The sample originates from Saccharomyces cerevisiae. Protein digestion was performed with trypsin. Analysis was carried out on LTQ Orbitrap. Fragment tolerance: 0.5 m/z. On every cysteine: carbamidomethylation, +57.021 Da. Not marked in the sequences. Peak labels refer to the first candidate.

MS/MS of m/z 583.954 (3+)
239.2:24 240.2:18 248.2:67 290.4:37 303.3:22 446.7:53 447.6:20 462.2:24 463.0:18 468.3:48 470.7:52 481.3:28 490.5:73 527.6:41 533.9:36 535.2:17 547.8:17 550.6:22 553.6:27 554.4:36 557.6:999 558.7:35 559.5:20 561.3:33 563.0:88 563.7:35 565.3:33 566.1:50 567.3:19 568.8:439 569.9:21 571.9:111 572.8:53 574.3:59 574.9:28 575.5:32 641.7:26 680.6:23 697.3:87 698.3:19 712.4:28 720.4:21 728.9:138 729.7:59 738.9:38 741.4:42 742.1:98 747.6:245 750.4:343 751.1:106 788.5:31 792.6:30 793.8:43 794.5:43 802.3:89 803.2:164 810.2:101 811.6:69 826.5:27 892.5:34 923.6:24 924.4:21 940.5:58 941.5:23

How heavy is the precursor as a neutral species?
The expression (m/z − 1.00728) × 3 evaluates to 1748.840 Da.

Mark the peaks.
239.2 = b2-18, 468.3 = y4, 470.7 = y8^2, 697.3 = b6, 698.3 = b6+i, 712.4 = y6, 747.6 = y13^2, 802.3 = b14^2 or y14-18^2, 810.2 = b7, 811.6 = y14^2, 940.5 = y8, 941.5 = y8+i

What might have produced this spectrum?
* KQPDDIINNDEPSHK | high, 99%

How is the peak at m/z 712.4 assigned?
Identity of m/z 712.4: y6 - the last 6 residues (DEPSHK), charge 1+.

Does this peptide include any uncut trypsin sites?
The peptide has 1, after K1.